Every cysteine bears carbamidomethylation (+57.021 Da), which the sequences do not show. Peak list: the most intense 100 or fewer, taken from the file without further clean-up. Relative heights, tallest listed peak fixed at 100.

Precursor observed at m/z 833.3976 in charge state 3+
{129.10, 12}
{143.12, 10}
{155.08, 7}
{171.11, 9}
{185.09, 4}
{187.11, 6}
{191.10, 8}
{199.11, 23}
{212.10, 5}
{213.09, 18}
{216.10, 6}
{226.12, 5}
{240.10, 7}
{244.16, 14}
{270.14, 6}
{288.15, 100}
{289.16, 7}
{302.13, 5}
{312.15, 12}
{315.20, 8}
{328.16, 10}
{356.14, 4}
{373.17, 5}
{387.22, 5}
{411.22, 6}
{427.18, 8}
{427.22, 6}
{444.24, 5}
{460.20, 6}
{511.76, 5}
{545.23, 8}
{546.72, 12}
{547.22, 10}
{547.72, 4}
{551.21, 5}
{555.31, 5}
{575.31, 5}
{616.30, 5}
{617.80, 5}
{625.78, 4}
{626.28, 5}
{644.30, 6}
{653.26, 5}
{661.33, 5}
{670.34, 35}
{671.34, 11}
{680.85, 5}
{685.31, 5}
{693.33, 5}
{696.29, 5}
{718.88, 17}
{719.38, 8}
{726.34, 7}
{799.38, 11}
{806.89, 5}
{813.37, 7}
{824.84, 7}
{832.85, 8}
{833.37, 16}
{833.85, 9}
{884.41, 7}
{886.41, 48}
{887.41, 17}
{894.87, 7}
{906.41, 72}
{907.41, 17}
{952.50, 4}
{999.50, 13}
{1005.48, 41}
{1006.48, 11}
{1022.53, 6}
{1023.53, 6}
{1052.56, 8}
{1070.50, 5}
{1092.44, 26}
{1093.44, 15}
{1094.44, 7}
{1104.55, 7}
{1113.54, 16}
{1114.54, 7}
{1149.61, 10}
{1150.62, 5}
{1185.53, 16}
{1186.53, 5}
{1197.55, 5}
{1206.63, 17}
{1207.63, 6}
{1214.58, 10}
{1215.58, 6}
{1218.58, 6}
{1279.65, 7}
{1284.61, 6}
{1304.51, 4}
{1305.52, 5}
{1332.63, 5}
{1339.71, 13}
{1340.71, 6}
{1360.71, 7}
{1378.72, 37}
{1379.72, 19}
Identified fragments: 244.16 -> y2 +PK, 315.20 -> y3 +A, 444.24 -> y4 +E, 670.34 -> y6 +PE, 799.38 -> y7 +E, 886.41 -> y8 +S, 999.50 -> y9 +L, 1113.54 -> y10 +N, 1214.58 -> y11 +T, 460.20 -> b4, 685.31 -> b6 +PQ, 813.37 -> b8 +GA, 884.41 -> b9 +A, 1070.50 -> b11 +SV, 1185.53 -> b12 +D, 1284.61 -> b13 +V, 693.33 -> b14++ +T, 806.89 -> b16++ +NL, 129.10 -> y1-H2O, 1197.55 -> y11-NH3, 199.11 -> b2-NH3, 906.41 -> b18-NH3++, 302.13 -> internal SVD, 328.16 -> internal QGAA, 356.14 -> internal EPE, 373.17 -> internal KDE, 427.18 -> internal PEEA, 671.34 -> y6 isotope, 887.41 -> y8 isotope, 1114.54 -> y10 isotope, 1186.53 -> b12 isotope, 1215.58 -> y11 isotope
Proposed sequence: SKDEPQGAASVDVTNLSEPEEAPK
Reliability: 99%
Modified residues: none
Calculated mass: 2497.1820 Da
Explained intensity: 37%
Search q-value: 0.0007
Protein match: Sorting nexin-2 (LOC116297462, A0A6P8IA27)
Precursor neutral mass: 2497.171 Da

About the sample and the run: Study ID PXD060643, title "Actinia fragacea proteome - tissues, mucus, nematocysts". The sample is from Actinia fragacea. Experimental condition: extract: SDT buffer protein extract, trypsin digest. The enzyme used for digestion was trypsin. Instrument = Q Exactive HF; fragmentation = HCD.